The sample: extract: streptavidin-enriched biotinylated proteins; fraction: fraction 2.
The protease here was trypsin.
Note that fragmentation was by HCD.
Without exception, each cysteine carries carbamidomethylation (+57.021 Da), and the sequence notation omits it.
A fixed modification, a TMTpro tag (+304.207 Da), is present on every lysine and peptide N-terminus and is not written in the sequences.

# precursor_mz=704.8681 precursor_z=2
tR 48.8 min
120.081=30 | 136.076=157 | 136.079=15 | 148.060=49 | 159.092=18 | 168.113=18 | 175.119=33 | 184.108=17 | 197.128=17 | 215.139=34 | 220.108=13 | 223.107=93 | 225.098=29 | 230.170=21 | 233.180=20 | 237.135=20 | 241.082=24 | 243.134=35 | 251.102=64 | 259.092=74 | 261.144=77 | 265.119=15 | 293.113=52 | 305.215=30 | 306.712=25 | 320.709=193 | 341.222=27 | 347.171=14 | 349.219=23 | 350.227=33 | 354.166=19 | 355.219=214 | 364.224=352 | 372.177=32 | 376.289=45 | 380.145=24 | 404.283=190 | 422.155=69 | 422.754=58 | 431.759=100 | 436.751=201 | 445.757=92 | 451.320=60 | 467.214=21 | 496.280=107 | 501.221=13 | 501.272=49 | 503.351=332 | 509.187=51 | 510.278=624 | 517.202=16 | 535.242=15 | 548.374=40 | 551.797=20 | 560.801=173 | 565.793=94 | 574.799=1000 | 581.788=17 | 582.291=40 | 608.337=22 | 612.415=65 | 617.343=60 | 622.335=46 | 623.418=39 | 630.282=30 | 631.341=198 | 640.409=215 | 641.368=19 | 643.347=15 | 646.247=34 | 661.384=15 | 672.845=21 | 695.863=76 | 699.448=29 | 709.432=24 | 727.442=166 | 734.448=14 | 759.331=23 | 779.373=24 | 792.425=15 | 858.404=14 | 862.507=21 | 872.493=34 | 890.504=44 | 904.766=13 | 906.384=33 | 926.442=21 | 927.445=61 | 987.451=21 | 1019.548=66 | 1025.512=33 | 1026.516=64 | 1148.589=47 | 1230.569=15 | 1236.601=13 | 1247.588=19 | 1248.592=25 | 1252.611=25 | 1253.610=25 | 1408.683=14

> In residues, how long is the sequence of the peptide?
A total of 9 residues.

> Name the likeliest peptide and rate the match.
1. VVHSYEELE [99%]

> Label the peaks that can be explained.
[(574.80, "b7²⁺"), (510.28, "b6²⁺"), (364.22, "b4²⁺"), (503.35, "b2"), (640.41, "b3"), (355.22, "b4-H2O²⁺"), (436.75, "b5-H2O²⁺"), (631.34, "b8²⁺"), (404.28, "b1"), (727.44, "b4"), (136.08, "immonium Y"), (565.79, "b7-H2O²⁺"), (223.11, "internal SY-CO"), (445.76, "b5²⁺"), (261.14, "y2"), (695.86, "parent-H2O²⁺"), (259.09, "internal EE"), (422.16, "internal YEE"), (1019.55, "b6"), (612.42, "a3"), (251.10, "internal SY"), (293.11, "internal YE"), (509.19, "internal SYEE"), (148.06, "y1"), (501.27, "b6-H2O²⁺"), (1148.59, "b7"), (622.34, "b8-H2O²⁺"), (376.29, "a1"), (890.50, "b5"), (243.13, "y2-H2O"), (872.49, "b5-H2O"), (906.38, "y7"), (372.18, "y3-H2O"), (305.22, "whole tag"), (699.45, "a4"), (225.10, "internal HS"), (380.15, "internal SYE"), (241.08, "internal EE-H2O"), (709.43, "b4-H2O"), (987.45, "y8-H2O"), (862.51, "a5"), (237.14, "internal VH"), (517.20, "internal HSYE"), (265.12, "internal YE-CO"), (535.24, "internal YEEL"), (501.22, "y4-H2O")]

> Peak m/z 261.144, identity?
It is y2 at m/z 261.144: the last 2 residues (LE), charge 1+.

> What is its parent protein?
Pyruvate carboxylase, mitochondrial (Pc, Q05920), residues 206 to 214; the same sequence is also encoded elsewhere (other genes: 1).